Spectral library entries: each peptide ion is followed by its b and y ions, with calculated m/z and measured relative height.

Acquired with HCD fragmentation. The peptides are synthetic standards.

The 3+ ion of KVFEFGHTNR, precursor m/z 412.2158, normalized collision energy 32
175.119(22) = y1
228.171(3) = b2
264.138(32) = y4^2+
289.162(14) = y2
292.649(19) = y5^2+
366.183(44) = y6^2+
375.239(2) = b3
390.210(64) = y3
430.704(14) = y7^2+
504.238(45) = y8^2+
527.268(33) = y4
553.773(11) = y9^2+
584.290(83) = y5
708.372(3) = b6
731.358(100) = y6
860.401(63) = y7
1007.469(17) = y8

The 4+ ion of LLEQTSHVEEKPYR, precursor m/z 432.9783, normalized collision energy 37
175.119(75) = y1
218.121(10) = y3^2+
227.175(10) = b2
338.182(18) = y2
435.235(100) = y3
460.745(4) = y7^2+
529.275(23) = y8^2+
563.330(42) = y4
572.791(5) = y9^2+
623.315(7) = y10^2+
692.373(25) = y5
821.415(56) = y6

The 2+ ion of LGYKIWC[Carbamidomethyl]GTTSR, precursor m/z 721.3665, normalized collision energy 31
171.113(2) = b2
175.119(5) = y1
262.151(2) = y2
334.176(8) = b3
363.199(3) = y3
462.271(16) = b4
464.246(2) = y4
521.268(14) = y5
554.782(23) = y9^2+
575.355(25) = b5
636.314(10) = y10^2+
664.824(11) = y11^2+
681.298(30) = y6
761.434(5) = b6
867.378(100) = y7
921.465(3) = b7
980.462(63) = y8
1079.534(1) = b9
1108.557(9) = y9
1267.614(1) = b11
1271.620(2) = y10
1328.642(1) = y11

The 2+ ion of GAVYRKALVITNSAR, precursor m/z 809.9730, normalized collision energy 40
129.066(9) = b2
175.119(100) = y1
228.134(43) = b3
246.156(10) = y2
333.188(9) = y3
373.719(2) = b7^2+
391.198(6) = b4
430.261(3) = b8^2+
447.231(7) = y4
479.795(4) = b9^2+
536.337(2) = b10^2+
536.827(5) = y10^2+
547.299(17) = b5
548.279(14) = y5
614.878(4) = y11^2+
661.363(20) = y6
675.394(10) = b6
687.399(2) = b13^2+
696.410(6) = y12^2+
746.431(8) = b7
760.431(25) = y7
859.515(15) = b8
873.515(31) = y8
944.552(52) = y9
958.583(20) = b9
1071.667(8) = b10
1072.647(50) = y10
1172.715(2) = b11
1286.758(4) = b12
1373.790(3) = b13

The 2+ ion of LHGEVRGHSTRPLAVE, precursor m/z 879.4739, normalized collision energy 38
148.060(9) = y1
251.150(100) = b2
308.172(22) = b3
437.214(14) = b4
528.303(17) = y5
615.826(28) = b11^2+
661.370(51) = y12^2+
720.895(12) = b13^2+
756.413(17) = b14^2+
785.452(18) = y7
805.947(17) = b15^2+
822.932(19) = y15^2+
1009.543(21) = y9
1066.564(51) = y10

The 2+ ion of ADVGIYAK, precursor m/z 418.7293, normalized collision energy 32
147.113(69) = y1
187.071(42) = b2
218.150(52) = y2
381.213(60) = y3
494.297(15) = y4
551.319(100) = y5
650.387(48) = y6
765.414(17) = y7